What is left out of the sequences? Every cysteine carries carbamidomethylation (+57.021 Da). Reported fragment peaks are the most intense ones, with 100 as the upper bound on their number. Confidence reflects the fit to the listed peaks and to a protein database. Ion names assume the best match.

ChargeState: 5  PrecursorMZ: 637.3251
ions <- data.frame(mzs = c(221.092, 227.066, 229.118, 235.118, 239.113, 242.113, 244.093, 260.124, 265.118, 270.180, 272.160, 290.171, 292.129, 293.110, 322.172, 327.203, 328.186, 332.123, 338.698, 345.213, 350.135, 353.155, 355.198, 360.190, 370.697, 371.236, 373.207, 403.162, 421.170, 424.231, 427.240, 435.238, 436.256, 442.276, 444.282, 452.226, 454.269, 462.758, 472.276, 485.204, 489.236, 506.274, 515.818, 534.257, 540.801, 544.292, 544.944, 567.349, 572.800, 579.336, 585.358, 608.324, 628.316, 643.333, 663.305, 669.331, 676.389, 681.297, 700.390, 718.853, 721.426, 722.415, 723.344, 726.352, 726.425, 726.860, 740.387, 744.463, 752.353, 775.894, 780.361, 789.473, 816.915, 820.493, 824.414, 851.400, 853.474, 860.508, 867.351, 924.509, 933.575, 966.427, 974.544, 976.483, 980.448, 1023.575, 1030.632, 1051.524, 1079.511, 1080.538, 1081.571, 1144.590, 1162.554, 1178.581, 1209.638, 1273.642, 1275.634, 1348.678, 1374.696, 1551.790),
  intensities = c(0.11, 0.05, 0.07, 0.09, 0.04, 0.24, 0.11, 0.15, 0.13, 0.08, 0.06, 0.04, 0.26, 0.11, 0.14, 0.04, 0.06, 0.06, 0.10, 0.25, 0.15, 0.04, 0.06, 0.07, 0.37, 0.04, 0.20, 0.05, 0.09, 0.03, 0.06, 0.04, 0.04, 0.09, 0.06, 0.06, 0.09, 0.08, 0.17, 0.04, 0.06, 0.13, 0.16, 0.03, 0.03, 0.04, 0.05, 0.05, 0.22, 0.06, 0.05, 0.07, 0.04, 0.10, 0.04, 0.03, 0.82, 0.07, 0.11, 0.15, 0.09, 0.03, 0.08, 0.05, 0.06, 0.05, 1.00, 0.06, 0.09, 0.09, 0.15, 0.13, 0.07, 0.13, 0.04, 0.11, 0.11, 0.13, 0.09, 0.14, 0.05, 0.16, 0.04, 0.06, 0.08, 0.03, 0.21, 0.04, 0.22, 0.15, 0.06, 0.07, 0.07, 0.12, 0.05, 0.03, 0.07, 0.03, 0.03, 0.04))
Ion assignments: 435.238 = y3+ +IM[Oxidation]R, 506.274 = y4+ +A, 643.333 = y5+ +H, 322.172 = y5++, 740.387 = y6+ +P, 370.697 = y6++, 853.474 = y7+ +L, 427.240 = y7++, 924.509 = y8+ +A, 462.758 = y8++, 544.292 = y9++ +Y, 1144.590 = y10+ +G, 572.800 = y10++, 1273.642 = y11+ +E, 718.853 = y12++ +Y, 816.915 = y14++ +PV, 544.944 = y14+++, 260.124 = b3+ +TTG, 373.207 = b4+ +I, 472.276 = b5+ +V, 585.358 = b6+ +L, 700.390 = b7+ +D, 669.331 = b14++, 726.352 = b15++ +N, 775.894 = b16++ +V, 824.414 = b17++ +P, 1374.696 = b27++, 442.276 = y4-CH4SO+, 579.336 = y5-CH4SO+, 290.171 = y5-CH4SO++, 676.389 = y6-CH4SO+, 338.698 = y6-CH4SO++, 789.473 = y7-CH4SO+, 860.508 = y8-CH4SO+, 1023.575 = y9-CH4SO+, 540.801 = y10-CH4SO++, 1209.638 = y11-CH4SO+, 628.316 = y11-H2O++, 242.113 = b3-H2O+, 355.198 = b4-H2O+, 454.269 = b5-H2O+, 567.349 = b6-H2O+, 345.213 = a4+, 444.282 = a5+, 221.092 = internal GY, 229.118 = internal LD, 235.118 = internal PH, 239.113 = internal TH, 244.093 = internal DAG, 270.180 = internal GIV, 272.160 = internal TGI, 292.129 = internal GYA, 328.186 = internal VLD, 332.123 = internal YEG-H2O, 350.135 = internal YEG, 353.155 = internal THN, 360.190 = internal PVY, 421.170 = internal EGYA, 452.226 = internal VTHN, 489.236 = internal PVYE, 726.860 = b15++ iso1
Peptide: TTGIVLDAGDGVTHNVPVYEGYALPHAIM[Oxidation]R (0.99)
Modifications: oxidation on M29
Error: +0.8 ppm
Matched intensity: 70%
Residues the ladder does not order: T1-G3, A8-H14, I28-R30

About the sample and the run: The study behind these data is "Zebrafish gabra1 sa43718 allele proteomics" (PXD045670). Organism of origin: Danio rerio. Conditions of this sample: material: whole brain homogenate. The digest was prepared with trypsin. Mass spectrometer: Q Exactive.